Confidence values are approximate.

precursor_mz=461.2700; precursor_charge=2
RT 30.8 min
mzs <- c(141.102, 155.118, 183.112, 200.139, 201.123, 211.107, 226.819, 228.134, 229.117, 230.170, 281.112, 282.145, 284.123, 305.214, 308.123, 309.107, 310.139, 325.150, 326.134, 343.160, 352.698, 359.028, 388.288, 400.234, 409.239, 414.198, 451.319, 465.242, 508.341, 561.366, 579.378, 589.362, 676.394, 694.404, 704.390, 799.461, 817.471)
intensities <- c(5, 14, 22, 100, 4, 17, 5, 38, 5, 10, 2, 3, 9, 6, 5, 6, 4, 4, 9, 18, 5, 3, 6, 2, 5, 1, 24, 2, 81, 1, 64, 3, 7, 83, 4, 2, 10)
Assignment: VEGGAGK(+304.21) (confidence 95%)
Molecular formula: C33[13C]7H69N9[15N]2O13; Intensity explained: 39%; Bond coverage: 4 of 6; Protein match: UPF0324 membrane protein Bd1437 (Bd1437, Q6MN26); Species: Bdellovibrio bacteriovorus
Matched peaks: a2 = 201.123, b2-H2O = 211.107, b2 = 229.117, tag ion = 305.214, b4-H2O = 325.150, b4 = 343.160, b5 = 414.198, y1 = 451.319, y2 = 508.341, y3-H2O = 561.366, y3 = 579.378, y5-NH3 = 676.394

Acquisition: Proteins were subjected to digestion with trypsin. Instrument used: Orbitrap Fusion Lumos.